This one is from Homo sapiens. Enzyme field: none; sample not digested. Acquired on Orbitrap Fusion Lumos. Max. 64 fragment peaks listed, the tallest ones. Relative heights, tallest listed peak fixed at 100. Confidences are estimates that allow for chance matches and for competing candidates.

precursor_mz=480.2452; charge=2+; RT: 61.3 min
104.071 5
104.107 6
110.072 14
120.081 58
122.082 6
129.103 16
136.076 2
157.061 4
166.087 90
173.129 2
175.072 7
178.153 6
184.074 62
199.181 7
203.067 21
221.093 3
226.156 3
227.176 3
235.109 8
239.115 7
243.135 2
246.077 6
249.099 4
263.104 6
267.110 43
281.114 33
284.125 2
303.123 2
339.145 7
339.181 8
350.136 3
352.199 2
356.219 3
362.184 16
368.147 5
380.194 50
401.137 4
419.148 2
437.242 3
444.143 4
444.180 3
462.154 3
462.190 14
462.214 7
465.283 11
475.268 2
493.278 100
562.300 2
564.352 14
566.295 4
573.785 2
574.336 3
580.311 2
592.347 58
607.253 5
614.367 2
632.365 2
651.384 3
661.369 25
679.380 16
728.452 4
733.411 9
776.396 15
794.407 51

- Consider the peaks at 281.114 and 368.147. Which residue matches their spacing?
  They sit 87.033 apart, and that matches serine (S) (residue mass 87.032).

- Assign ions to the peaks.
  y1	166.087
y2	281.114
y3	368.147
b2	267.110
b3	380.194
b4	493.278
b5	592.347
b6	679.380
b7	794.407
y2-H2O	263.104
y3-H2O	350.136
b2-H2O	249.099
b3-H2O	362.184
b4-H2O	475.268
b5-H2O	574.336
b6-H2O	661.369
b7-H2O	776.396
a2	239.115
a3	352.199
a4	465.283
a5	564.352
a6	651.384
SD-CO internal	175.072
IL-CO internal	199.181
SD internal	203.067
IL internal	227.176
EI internal	243.135
EIL internal	356.219
imm H	110.072
imm F	120.081

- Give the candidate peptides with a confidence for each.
  HEILVSDF (prob. 99%)

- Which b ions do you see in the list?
  b2, b3, b4, b5, b6 and b7.

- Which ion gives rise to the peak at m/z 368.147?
  It is y3 at m/z 368.147: the last 3 residues (SDF), charge 1+.

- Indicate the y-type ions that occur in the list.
  y1, y2 and y3.

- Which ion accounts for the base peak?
  It is b4 at m/z 493.278: the first 4 residues (HEIL), charge 1+.